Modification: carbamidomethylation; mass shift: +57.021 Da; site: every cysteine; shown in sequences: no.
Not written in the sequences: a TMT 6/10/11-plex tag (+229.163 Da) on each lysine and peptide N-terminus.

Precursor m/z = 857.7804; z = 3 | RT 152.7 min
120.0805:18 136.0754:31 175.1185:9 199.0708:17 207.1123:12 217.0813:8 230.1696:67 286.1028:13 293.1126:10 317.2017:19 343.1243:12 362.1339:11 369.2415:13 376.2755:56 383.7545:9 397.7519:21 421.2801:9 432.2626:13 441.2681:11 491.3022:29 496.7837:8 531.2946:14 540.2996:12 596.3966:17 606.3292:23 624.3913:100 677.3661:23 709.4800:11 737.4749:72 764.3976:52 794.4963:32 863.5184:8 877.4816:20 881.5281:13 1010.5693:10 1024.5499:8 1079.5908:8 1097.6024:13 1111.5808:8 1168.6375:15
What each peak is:
120.08	immonium F
136.08	immonium Y
199.07	int(SE-H2O)
217.08	int(SE)
230.17	cleaved tag
293.11	int(YE)
317.20	b1
376.28	y1
421.28	int(PPLI)
491.30	y2
596.40	a4
606.33	y3
624.39	b4
677.37	y4
709.48	a5
737.47	b5
764.40	y5
794.50	b6
863.52	b7-H2O
877.48	y6
881.53	b7
1010.57	b8
1024.55	y7
1079.59	b9-H2O
1097.60	b9
1111.58	y8
1168.64	b10
Top hit: SPPLIGSESAYESFLSADDK
Confidence: 0.99
Mods: only the fixed ones; Formula: C109[13C]8H181N23[15N]2O39; Precursor error: +1.4 ppm; Intensity explained: 82%; Bonds covered: 16 of 19; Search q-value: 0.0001

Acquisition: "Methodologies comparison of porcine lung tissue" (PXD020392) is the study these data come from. The analysed material came from Sus scrofa domesticus. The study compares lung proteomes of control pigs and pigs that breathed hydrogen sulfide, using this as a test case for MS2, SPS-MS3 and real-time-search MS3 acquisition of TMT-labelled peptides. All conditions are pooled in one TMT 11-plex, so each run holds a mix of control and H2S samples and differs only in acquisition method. Experimental condition: material: lung tissue; tmt mix: control and hydrogen sulfide inhalation lung samples; fraction: fraction 4. The digest was prepared with trypsin. Mass spectrometer Orbitrap Fusion Lumos, fragmentation HCD.